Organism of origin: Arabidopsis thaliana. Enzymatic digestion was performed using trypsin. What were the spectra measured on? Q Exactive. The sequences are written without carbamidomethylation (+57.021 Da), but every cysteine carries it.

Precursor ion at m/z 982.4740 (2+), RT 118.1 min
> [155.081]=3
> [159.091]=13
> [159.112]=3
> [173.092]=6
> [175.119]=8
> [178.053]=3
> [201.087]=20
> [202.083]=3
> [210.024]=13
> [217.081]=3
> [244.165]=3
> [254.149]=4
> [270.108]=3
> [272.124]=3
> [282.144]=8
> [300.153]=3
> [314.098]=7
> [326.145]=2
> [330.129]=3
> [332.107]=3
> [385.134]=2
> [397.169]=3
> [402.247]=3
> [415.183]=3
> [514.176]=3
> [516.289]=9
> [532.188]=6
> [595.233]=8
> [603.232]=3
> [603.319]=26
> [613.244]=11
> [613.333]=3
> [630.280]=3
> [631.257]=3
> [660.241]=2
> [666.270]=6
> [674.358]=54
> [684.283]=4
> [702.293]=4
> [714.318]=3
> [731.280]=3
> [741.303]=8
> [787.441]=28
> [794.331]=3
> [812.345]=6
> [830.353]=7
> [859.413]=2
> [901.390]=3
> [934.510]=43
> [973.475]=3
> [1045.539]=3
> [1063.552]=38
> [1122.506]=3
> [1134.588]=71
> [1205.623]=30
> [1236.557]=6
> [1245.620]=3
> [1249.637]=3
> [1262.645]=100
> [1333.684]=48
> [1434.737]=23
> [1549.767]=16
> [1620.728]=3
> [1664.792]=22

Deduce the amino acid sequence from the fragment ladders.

Precursor record: m/z 982.4740 | charge 2+ | neutral mass 1962.933 Da.

y series, C-terminal residue first, counted from water plus a proton (19.018):
y1 175.119: +156.101 = R
y3 402.247: +227.128 = possibly A + R, or L/I + N, or Q + V
y4 516.289: +114.042 = N
y5 603.319: +87.030 = S
y6 674.358: +71.039 = A
y7 787.441: +113.083 = L/I
y8 934.510: +147.069 = F
y9 1063.552: +129.042 = E
y10 1134.588: +71.036 = A
y11 1205.623: +71.035 = A
y12 1262.645: +57.022 = G
y13 1333.684: +71.039 = A
y14 1434.737: +101.053 = T
y15 1549.767: +115.030 = D
y16 1664.792: +115.025 = D
From the end of the y ladder to the whole peptide (MH+): 299.15 = possibly L/I + W

In the b series, reading runs from the N-terminus and begins at a proton (1.007):
b2 201.087: +200.080 = possibly A + E
b3 300.153: +99.066 = V
b4 415.183: +115.030 = D
b6 631.257: +216.074 = possibly D + T, or E + S
b7 702.293: +71.036 = A
b 830.353: +128.060 = possibly Q, or A + G
b 901.390: +71.037 = A

Result: [200.080]VDDTAGAAEFLASN[227.128]R, incomplete where a mass is shown. Each L may be isoleucine.

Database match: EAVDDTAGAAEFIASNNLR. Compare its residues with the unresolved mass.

200.080 = EA (calculated 200.080)
227.128 = NL (calculated 227.127)
Total: 1962.928 Da calculated, 1962.933 Da from the precursor.

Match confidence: 99%
Identified fragments: 1262.645 = y(12); 1134.588 = y(10); 674.358 = y(6); 1333.684 = y(13); 934.510 = y(8); 1063.552 = y(9); 1205.623 = y(11); 787.441 = y(7); 603.319 = y(5); 1434.737 = y(14); 1664.792 = y(16); 201.087 = b(2); 1549.767 = y(15); 613.244 = b(6)-H2O; 516.289 = y(4); 175.119 = y(1); 741.303 = b(8)-H2O; 282.144 = b(3)-H2O; 314.098 = int. DDT-H2O; 830.353 = b(9); 173.092 = a(2); 812.345 = b(9)-H2O; 684.283 = b(7)-H2O; 702.293 = b(7); 330.129 = int. VDD; 901.390 = b(10); 1245.620 = y(12)-NH3; 415.183 = b(4); 397.169 = b(4)-H2O; 332.107 = int. DDT; 1045.539 = y(9)-H2O; 300.153 = b(3); 402.247 = y(3); 217.081 = int. DT; 631.257 = b(6); 202.083 = int. SN; 272.124 = int. AAE